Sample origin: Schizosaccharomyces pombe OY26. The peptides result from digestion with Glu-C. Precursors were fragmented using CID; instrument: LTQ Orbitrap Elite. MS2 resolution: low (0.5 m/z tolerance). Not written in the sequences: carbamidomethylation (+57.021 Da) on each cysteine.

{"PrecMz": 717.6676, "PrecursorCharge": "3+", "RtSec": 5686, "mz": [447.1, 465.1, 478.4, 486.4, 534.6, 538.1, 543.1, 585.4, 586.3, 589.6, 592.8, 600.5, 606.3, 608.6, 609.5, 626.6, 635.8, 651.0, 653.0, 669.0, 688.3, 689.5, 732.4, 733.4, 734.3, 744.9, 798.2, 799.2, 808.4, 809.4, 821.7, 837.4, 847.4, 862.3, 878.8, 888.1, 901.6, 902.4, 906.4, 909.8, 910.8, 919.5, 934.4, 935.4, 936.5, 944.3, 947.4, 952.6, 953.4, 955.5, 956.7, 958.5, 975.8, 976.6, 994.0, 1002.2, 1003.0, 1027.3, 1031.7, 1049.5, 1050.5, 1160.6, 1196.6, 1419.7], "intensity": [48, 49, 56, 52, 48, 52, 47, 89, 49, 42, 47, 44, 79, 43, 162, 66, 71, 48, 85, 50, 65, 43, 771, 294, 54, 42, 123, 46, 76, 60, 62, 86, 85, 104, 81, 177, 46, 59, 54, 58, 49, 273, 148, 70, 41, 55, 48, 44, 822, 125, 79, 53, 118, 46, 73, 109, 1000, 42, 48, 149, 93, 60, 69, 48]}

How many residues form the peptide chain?
It contains 18 residues.

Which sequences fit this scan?
MQKFATTFFDSDPRTMVE
Match confidence: almost certain

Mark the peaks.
{"732.4": "y6", "847.4": "y7", "934.4": "y8", "1049.5": "y9", "1196.6": "y10", "606.3": "b5", "808.4": "b7", "955.5": "b8", "478.4": "b8 2+", "609.5": "b10 2+", "653.0": "b11 2+", "1419.7": "b12", "953.4": "b16 2+", "878.8": "b15-H2O 2+ or b15-NH3 2+", "733.4": "y6 isotope", "935.4": "y8 isotope", "956.7": "b8 isotope", "1050.5": "y9 isotope"}

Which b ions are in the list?
b5, b7, b8, b10, b11, b12 and b16.

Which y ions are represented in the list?
y6, y7, y8, y9 and y10.

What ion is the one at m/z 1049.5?
Ion y9 is the peak at m/z 1049.5: the last 9 residues (DSDPRTMVE), charge 1+.